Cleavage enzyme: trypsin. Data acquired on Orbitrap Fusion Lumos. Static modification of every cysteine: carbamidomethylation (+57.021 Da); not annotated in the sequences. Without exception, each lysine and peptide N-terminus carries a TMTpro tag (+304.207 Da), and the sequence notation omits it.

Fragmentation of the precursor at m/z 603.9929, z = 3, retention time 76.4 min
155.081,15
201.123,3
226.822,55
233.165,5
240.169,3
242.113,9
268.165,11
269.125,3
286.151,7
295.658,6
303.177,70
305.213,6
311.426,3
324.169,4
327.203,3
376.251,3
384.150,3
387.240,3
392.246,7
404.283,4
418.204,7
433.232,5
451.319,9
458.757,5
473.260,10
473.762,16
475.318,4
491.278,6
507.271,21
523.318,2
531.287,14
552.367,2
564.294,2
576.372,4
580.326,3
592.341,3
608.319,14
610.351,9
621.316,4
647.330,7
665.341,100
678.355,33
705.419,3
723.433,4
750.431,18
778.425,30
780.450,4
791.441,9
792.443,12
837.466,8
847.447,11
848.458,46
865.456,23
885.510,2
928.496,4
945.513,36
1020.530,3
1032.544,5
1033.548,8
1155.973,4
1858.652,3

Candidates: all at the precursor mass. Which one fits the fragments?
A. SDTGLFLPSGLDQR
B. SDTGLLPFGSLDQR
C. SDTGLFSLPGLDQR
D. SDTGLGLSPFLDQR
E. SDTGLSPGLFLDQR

Result: E, SDTGLSPGLFLDQR. For the b and y ions, the match counts are 9 for A, 9 for B, 9 for C, 10 for D and 15 for E.

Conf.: firm, 99%
Fragment annotation: 155.08 internal PG; 201.12 internal LS; 242.11 internal SPG; 268.17 internal PGL; 286.15 y2-NH3; 303.18 y2; 305.21 tag ion; 392.25 b1; 418.20 y3; 473.26 y8(2+); 507.27 b2; 531.29 y4; 580.33 a3; 608.32 b3; 647.33 b4-H2O; 665.34 b4; 678.36 y5; 750.43 a5; 778.43 b5; 791.44 y6; 837.47 a6; 847.45 b6-H2O; 848.46 y7; 865.46 b6; 945.51 y8; 1032.54 y9